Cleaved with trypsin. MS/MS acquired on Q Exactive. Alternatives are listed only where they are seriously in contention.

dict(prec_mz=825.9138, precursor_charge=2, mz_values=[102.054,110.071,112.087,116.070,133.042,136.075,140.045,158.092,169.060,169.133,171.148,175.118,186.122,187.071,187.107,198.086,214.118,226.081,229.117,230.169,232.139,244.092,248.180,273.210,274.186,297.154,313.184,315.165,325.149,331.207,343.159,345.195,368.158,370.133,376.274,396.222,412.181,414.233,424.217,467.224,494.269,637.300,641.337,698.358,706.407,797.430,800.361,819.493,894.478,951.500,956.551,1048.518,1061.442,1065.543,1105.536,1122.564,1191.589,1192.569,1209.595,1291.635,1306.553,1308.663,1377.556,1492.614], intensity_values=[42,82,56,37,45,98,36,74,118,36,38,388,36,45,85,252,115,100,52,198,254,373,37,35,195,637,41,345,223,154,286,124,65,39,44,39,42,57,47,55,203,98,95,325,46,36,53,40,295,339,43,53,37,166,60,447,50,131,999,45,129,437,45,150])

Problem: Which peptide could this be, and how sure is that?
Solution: EGGVVSGNGPVGFYVGR
Assignment confidence: 99%
Other contenders: nothing close

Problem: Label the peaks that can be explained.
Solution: 175.118 y(1) +R | 232.139 y(2) +G | 331.207 y(3) +V | 494.269 y(4) +Y | 641.337 y(5) +F | 698.358 y(6) +G | 797.430 y(7) +V | 894.478 y(8) +P | 951.500 y(9) +G | 1065.543 y(10) +N | 1122.564 y(11) +G | 1209.595 y(12) +S | 1308.663 y(13) +V | 187.071 b(2) +EG | 244.092 b(3) +G | 343.159 b(4) +V | 158.092 y(1)-17 | 1048.518 y(10)-17 | 1105.536 y(11)-17 | 1191.589 y(12)-18 | 1192.569 y(12)-17 | 1291.635 y(13)-17 | 169.060 b(2)-18 | 226.081 b(3)-18 | 325.149 b(4)-18 | 424.217 b(5)-18 | 102.054 a(1) | 315.165 a(4) | 187.107 internal VS | 214.118 internal GGV | 313.184 internal GGVV | 368.158 internal GFY | 467.224 internal VGFY | 112.087 immonium R-17 | 136.075 immonium Y

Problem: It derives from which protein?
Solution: Tudor domain-containing protein (NEMVEDRAFT_v1g248415, A7T0X8), residues 33 to 49.

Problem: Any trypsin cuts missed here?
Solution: No, none.